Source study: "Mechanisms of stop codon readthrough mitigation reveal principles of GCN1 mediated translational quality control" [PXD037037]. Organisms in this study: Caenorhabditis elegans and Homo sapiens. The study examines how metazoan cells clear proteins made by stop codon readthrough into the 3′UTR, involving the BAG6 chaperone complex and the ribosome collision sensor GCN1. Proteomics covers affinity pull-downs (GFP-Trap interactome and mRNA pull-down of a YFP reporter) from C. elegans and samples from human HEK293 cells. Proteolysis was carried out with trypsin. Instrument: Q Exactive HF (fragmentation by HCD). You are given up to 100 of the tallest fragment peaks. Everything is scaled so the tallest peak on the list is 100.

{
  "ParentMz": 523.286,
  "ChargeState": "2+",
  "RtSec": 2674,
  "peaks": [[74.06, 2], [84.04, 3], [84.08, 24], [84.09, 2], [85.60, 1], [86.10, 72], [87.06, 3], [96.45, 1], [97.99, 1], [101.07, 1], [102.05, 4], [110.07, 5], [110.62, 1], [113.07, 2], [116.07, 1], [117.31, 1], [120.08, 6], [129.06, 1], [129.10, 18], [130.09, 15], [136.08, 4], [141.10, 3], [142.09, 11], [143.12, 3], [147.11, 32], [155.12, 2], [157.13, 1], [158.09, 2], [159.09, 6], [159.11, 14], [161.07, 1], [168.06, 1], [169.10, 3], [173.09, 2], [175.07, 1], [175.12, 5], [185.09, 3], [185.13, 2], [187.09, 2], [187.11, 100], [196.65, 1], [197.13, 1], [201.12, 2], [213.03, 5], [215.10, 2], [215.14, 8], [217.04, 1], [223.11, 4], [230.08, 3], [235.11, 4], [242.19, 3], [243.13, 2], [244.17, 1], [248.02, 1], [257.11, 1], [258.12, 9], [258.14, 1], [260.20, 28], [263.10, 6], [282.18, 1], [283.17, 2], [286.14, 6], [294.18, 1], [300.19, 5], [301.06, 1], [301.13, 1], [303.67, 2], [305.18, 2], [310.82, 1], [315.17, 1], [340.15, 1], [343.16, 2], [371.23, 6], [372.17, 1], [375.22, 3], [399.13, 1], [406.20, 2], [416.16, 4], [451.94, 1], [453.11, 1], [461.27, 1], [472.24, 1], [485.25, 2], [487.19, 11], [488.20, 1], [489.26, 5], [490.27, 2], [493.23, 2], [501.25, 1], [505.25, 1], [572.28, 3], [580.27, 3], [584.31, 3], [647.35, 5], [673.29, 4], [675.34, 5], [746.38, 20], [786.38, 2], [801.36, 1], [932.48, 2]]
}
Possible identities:
- LK[Carboxymethyl]AWNDIK	75%
Peak assignments: 86.10 L/I immonium | 147.11 y1+ | 260.20 y2+ | 84.08 K-NH3 immonium | 746.38 y6+ | 129.10 y1-H2O+ | 130.09 y1-NH3+ | 487.19 internal AWND | 371.23 b3+ | 159.09 W immonium | 675.34 y5+ | 300.19 b2+ | 489.26 y4+ | 416.16 internal WND | 242.19 y2-H2O+ | 375.22 y3+ | 87.06 N immonium | 932.48 y7+ | 786.38 b6+ | 283.17 b2-NH3+ | 343.16 internal NDI | 472.24 y4-NH3+ | 282.18 b2-H2O+ | 372.17 internal AWN